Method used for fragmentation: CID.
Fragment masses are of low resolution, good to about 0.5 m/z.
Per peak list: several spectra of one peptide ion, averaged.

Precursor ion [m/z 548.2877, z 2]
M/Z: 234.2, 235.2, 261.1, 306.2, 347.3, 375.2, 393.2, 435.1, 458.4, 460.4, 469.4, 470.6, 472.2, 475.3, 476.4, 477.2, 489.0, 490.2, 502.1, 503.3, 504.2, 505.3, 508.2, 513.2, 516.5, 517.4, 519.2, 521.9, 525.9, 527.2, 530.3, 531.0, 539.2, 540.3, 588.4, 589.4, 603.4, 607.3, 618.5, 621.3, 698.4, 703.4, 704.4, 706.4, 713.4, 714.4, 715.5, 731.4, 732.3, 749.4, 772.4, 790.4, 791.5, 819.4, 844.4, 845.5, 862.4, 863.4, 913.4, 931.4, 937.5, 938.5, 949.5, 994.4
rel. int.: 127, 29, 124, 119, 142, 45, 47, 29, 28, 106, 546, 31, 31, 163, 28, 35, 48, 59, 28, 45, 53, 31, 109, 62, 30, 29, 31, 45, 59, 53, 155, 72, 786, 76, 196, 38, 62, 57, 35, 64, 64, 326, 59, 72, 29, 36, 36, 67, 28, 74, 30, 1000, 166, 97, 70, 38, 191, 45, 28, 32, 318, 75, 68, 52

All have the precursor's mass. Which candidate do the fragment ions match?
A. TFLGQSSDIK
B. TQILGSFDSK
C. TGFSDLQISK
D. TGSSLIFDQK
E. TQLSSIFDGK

The answer is TGFSDLQISK, option C.

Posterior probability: 0.99
Peak identities: 234.2 y2 +SK, 347.3 y3 +I, 475.3 y4 +Q, 588.4 y5 +L, 703.4 y6 +D, 790.4 y7 +S, 937.5 y8 +F, 469.4 y8 2+, 306.2 b3 +TGF, 393.2 b4 +S, 508.2 b5 +D, 621.3 b6 +L, 749.4 b7 +Q, 862.4 b8 +I, 949.5 b9 +S, 772.4 y7-H2O, 460.4 y8-H2O 2+, 375.2 b4-H2O, 490.2 b5-H2O, 731.4 b7-H2O, 844.4 b8-H2O, 931.4 b9-H2O, 539.2 precursor-H2O 2+, 476.4 y4 13C, 589.4 y5 13C, 704.4 y6 13C, 791.5 y7 13C, 863.4 b8 13C, 938.5 y8 13C